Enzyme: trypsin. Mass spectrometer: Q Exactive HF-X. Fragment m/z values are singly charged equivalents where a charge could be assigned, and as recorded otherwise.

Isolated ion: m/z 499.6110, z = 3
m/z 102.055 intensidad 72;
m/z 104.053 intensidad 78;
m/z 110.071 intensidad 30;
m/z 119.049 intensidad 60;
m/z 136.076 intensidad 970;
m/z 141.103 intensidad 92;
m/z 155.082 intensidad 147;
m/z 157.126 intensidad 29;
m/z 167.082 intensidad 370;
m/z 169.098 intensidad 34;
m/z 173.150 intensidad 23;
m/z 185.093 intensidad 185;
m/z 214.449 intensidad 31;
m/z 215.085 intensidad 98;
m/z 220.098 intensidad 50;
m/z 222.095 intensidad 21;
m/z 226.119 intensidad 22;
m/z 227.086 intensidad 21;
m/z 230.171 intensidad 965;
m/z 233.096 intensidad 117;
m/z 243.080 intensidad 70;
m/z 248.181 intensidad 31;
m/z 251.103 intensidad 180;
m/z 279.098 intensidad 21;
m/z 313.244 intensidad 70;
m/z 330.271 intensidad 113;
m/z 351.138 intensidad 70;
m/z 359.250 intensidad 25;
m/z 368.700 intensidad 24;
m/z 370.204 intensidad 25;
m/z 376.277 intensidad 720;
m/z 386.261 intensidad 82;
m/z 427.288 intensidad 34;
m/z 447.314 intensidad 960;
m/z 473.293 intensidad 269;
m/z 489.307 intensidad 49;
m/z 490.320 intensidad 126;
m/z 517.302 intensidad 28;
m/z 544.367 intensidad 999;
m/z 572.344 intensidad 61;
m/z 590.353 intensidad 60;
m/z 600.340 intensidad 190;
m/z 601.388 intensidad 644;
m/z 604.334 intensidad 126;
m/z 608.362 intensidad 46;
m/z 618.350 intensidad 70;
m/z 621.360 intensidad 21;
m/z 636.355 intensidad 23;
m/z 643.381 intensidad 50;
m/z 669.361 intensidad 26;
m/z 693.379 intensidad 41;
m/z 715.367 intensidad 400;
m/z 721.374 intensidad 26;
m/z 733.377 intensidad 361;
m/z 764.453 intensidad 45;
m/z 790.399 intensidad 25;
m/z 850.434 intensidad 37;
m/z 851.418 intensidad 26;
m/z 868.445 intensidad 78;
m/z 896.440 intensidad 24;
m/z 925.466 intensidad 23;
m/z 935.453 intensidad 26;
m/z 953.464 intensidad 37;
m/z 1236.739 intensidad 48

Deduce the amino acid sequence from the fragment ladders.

For the precursor at m/z 499.6110 in charge state 3+, the neutral mass is 1495.811 Da.

Beginning at water plus a proton (19.018), read the y ions from the C-terminus:
y1 376.277: +357.259 = K(+229.16)
y2 447.314: +71.037 = A
y3 544.367: +97.053 = P
y4 601.388: +57.021 = G
y5 764.453: +163.065 = Y
y7 1236.739: +472.286 = a mass that would fit D + K(+229.16)
Intact peptide (MH+) less the final y ion: 260.08 = a mass that would fit E + M

b ladder (N-terminus first), start = proton (1.007):
b(n) 618.350: +617.343 = an unassigned stretch
b(n) 733.377: +115.027 = D
b(n) 896.440: +163.063 = Y
b(n) 953.464: +57.024 = G
Last b -> MH+ - H2O (whole peptide): 525.34 = an unassigned stretch

Given the precursor mass, the b ion at 618.350 and the y ion at 1236.739 break bonds that are 357.26 apart: K(+229.16)

Reading, N- to C-terminus: (260.08 Da)K(tmt)DYGPAK(tmt) (unresolved stretches are given as masses).

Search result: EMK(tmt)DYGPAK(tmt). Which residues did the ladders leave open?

260.08 Da is EM, whose residues add up to 260.083.
Calculated mass 1495.811 Da; observed 1495.811 Da.

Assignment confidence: 99%
Interpreted peaks: 102.055 (a1), 104.053 (Imm-M), 136.076 (Imm-Y), 141.103 (internal PA-CO), 155.082 (internal GP), 169.098 (internal PA), 226.119 (internal GPA), 230.171 (tag ion), 233.096 (a2), 243.080 (b2-H2O), 251.103 (internal DY-CO), 279.098 (internal DY), 359.250 (y1-NH3), 376.277 (y1), 447.314 (y2), 473.293 (internal K(tmt)D), 489.307 (internal MK(tmt)), 544.367 (y3), 590.353 (a3), 600.340 (b3-H2O), 601.388 (y4), 604.334 (internal MK(tmt)D), 618.350 (b3), 636.355 (internal K(tmt)DY), 693.379 (internal K(tmt)DYG), 715.367 (b4-H2O), 733.377 (b4), 764.453 (y5), 868.445 (a5), 896.440 (b5), 925.466 (a6), 935.453 (b6-H2O), 953.464 (b6), 1236.739 (y7)